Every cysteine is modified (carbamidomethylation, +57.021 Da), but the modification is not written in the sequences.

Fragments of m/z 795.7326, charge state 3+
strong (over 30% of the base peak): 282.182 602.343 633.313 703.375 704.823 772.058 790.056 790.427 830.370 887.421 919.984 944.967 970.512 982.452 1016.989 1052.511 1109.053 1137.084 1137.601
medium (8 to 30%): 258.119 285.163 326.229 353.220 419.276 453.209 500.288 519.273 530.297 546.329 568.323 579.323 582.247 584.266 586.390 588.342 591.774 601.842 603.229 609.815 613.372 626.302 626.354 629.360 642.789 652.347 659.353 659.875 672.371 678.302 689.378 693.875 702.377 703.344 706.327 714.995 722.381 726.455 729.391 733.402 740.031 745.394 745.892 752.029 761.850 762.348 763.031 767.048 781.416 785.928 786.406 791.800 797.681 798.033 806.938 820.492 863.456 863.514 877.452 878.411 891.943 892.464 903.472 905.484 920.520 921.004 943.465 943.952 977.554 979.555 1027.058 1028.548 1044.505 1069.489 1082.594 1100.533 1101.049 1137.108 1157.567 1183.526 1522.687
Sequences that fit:
1) APLAFLIHGGPQNSWYNTWGR (confident, 99%)
Monoisotopic mass: 2384.1814 Da
Explained intensity: 44%
Bonds covered: 14 of 20
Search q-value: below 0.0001
Measured neutral mass: 2384.176 Da
Assigned peaks: 282.182: b3, 353.220: b4, 500.288: b5, 519.273: y4, 601.842: b12++, 613.372: b6, 633.313: y5, 702.377: b14++, 704.823: y11++, 726.455: b7, 761.850: y13++, 762.348: y13++ isotope, 772.058: y20+++, 786.406: b15-H2O++, 790.056: parent-NH3+++, 830.370: y14++, 863.514: b8, 878.411: y15-NH3++, 943.465: y16++, 977.554: b10, 982.452: y7, 1016.989: y17++, 1052.511: y18++, 1069.489: y8, 1100.533: y19-NH3++, 1109.053: y19++, 1157.567: y20++, 1183.526: y9, 1522.687: y13

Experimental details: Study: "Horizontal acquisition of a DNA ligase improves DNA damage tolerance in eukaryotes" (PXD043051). Sample species: Adineta vaga. Conditions of this sample: material: whole animal soluble protein extract. Proteolysis was carried out with trypsin. Instrument used: timsTOF Pro.